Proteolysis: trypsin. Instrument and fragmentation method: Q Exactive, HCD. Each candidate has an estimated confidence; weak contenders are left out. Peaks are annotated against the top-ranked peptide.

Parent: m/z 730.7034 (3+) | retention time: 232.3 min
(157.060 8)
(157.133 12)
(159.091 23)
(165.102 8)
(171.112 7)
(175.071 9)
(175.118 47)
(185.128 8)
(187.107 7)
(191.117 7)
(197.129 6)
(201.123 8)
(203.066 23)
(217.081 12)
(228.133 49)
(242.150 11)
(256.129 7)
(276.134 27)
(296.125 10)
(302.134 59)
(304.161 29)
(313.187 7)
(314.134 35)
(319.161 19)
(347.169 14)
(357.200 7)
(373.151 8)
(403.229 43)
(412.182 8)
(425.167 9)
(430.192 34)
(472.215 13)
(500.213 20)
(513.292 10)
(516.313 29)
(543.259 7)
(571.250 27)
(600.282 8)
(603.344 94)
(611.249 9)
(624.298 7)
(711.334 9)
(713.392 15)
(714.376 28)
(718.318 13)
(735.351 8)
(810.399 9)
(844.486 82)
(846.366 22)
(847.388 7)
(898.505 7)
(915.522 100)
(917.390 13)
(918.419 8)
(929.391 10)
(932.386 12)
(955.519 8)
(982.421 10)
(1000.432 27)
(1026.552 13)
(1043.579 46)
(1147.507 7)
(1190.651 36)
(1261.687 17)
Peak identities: 175.118 = y1 +R, 304.161 = y2 +E, 403.229 = y3 +V, 516.313 = y4 +L, 603.344 = y5 +S, 844.486 = y7 +LQ, 915.522 = y8 +A, 1043.579 = y9 +Q, 1190.651 = y10 +F, 1261.687 = y11 +A, 203.066 = b2 +SD, 302.134 = b3 +V, 430.192 = b4 +Q, 929.391 = b8, 1000.432 = b9 +A, 1147.507 = b10 +F, 713.392 = y6-H2O, 714.376 = y6-NH3, 357.200 = y6-H2O^2, 898.505 = y8-NH3, 1026.552 = y9-NH3, 513.292 = y9-H2O^2, 412.182 = b4-H2O, 982.421 = b9-H2O, 175.071 = a2, 157.133 = int(AL-CO), 185.128 = int(AL), 201.123 = int(SL), 217.081 = int(TD), 228.133 = int(VQ), 242.150 = int(LQ), 276.134 = int(FQ), 296.125 = int(PTD-H2O), 313.187 = int(QAL), 314.134 = int(PTD), 347.169 = int(AFQ), 373.151 = int(DWA), 500.213 = int(PTDW), 571.250 = int(PTDWA), 718.318 = int(PTDWAF), 159.091 = imm(W)
Proposed peptide: SDVQPTDWAFQALQSLVER
Chance of being right: 90%
PTMs: none | Calculated monoisotopic mass: 2189.0753 Da | Precursor error: +6.0 ppm | Intensity explained: 83% | Backbone bonds with an ion: 13 of 18 | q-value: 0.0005 | Measured neutral mass: 2189.088 Da | Specificity: one end was not made by the enzyme